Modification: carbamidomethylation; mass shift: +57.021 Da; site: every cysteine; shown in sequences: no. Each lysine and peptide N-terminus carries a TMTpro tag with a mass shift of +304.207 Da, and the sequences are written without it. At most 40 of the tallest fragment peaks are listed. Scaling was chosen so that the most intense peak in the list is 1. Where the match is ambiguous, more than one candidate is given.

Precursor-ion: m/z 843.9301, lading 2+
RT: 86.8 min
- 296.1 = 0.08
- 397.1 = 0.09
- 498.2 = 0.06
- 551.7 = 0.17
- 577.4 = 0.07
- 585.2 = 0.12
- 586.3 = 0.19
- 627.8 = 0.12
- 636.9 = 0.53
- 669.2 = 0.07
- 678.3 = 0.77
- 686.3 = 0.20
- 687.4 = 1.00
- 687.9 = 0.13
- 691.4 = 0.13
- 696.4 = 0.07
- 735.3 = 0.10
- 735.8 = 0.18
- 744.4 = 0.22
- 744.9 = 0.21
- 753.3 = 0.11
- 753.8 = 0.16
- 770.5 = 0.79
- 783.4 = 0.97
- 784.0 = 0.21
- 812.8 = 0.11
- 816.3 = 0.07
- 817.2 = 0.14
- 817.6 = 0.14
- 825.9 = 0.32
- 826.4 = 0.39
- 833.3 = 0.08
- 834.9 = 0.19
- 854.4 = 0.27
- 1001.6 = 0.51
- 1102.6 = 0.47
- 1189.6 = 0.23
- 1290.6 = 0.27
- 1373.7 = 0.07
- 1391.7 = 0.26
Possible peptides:
#1 ALTTYFTSTTNY (0.99)
Chemical formula: C71[13C]7H116N14[15N]2O25 | Monoisotopic mass: 1685.8473 Da | Precursor mass error: -1.0 ppm | Share of listed intensity explained: 35% | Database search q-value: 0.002
Fragment assignments:
296.1	y(2)
397.1	y(3)
498.2	y(4)
585.2	y(5)
669.2	y(6)-NH3
686.3	y(6)
691.4	b(4)
816.3	y(7)-NH3
826.4	a(5)
833.3	y(7)
834.9	precursor-H2O^2
854.4	b(5)
1001.6	b(6)
1102.6	b(7)
1189.6	b(8)
1290.6	b(9)
1373.7	b(10)-H2O
1391.7	b(10)

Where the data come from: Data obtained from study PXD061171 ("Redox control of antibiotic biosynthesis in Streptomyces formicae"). This one is from Streptomyces formicae. The digestion used trypsin. The instrument was Orbitrap Eclipse, and the fragmentation method was CID. Expect fragment mass errors of up to 0.5 m/z.